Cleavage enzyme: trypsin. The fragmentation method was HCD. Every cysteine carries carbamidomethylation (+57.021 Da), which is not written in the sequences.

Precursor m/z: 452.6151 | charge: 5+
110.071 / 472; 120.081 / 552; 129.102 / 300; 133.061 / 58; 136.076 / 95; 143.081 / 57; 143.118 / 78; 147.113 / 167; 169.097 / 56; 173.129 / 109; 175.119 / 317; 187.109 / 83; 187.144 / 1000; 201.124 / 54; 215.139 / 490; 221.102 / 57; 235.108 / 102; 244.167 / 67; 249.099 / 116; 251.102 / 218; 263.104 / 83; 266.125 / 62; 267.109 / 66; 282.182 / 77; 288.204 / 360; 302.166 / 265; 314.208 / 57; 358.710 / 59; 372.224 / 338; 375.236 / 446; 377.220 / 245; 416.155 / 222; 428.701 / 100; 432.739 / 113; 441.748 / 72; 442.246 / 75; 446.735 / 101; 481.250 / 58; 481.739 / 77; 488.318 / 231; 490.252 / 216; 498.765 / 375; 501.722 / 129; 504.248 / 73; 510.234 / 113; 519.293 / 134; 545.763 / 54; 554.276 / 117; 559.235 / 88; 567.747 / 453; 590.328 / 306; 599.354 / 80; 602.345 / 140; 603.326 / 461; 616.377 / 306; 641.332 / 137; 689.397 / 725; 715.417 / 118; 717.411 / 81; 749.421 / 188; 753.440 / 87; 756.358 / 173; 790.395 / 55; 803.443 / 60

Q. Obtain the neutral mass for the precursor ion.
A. The calculation (m/z − 1.00728) × 5 returns 2258.039 Da.

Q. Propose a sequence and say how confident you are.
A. DYHFKVDNDENEHQLSLR
Conf.: 0.99

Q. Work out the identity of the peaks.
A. imm. H = 110.071; imm. F = 120.081; imm. Y = 136.076; internal-LS-CO = 173.129; y1 = 175.119; internal-LS = 201.124; internal-EH-H2O = 249.099; a2 = 251.102; internal-HQ = 266.125; internal-EH = 267.109; y2 = 288.204; internal-LSL = 314.208; y3 = 375.236; y6^2 = 377.220; b3 = 416.155; y7-H2O^2 = 432.739; y7^2 = 441.748; y7^2+i = 442.246; y4 = 488.318; y8-NH3^2 = 490.252; y8^2 = 498.765; b8-NH3^2 = 501.722; b8^2 = 510.234; y9-H2O^2 = 554.276; b9-NH3^2 = 559.235; b9^2 = 567.747; y5-NH3 = 599.354; y5 = 616.377; y6 = 753.440; b6 = 790.395

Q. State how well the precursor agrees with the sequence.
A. Calculated m/z 452.6143 implies an error of +1.7 ppm.

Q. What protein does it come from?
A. Nucleophosmin (NPM1, P06748, Homo sapiens), residues 28 to 45; number of other genes with the same peptide: 1.